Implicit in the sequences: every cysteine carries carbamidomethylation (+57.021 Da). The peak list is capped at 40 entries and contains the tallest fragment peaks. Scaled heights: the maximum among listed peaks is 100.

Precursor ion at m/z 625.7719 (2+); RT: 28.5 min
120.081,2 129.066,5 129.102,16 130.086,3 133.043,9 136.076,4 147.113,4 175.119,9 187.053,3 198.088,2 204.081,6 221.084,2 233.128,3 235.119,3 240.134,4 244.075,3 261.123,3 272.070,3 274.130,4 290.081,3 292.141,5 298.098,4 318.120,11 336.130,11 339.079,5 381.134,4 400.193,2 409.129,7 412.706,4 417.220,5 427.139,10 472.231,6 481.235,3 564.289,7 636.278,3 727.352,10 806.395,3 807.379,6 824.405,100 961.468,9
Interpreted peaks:
175.119,y1
417.220,y3
564.289,y4
727.352,y5
824.405,y6
412.706,y6^2
961.468,y7
481.235,y7^2
290.081,b2
427.139,b3
400.193,y3-NH3
807.379,y6-NH3
272.070,b2-H2O
409.129,b3-H2O
233.128,internal PY-CO
235.119,internal HP
261.123,internal PY
298.098,internal CH
120.081,immonium F
133.043,immonium C(cam)
136.076,immonium Y
Candidate: ECHPYFNQR
ID confidence: 99%
Could also be: none
Formula: C54H75N17O16S
Cleavages seen: 6 of 8
Precursor neutral mass: 1249.529 Da

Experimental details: Biological source: Homo sapiens. Sample conditions: clinical group: histologically normal; time: fetal; material: liver; extract: basic reversed-phase peptide fractionation; method: basic reversed-phase fractionation, LTQ Orbitrap Elite; fraction: 11. Acquired with HCD fragmentation.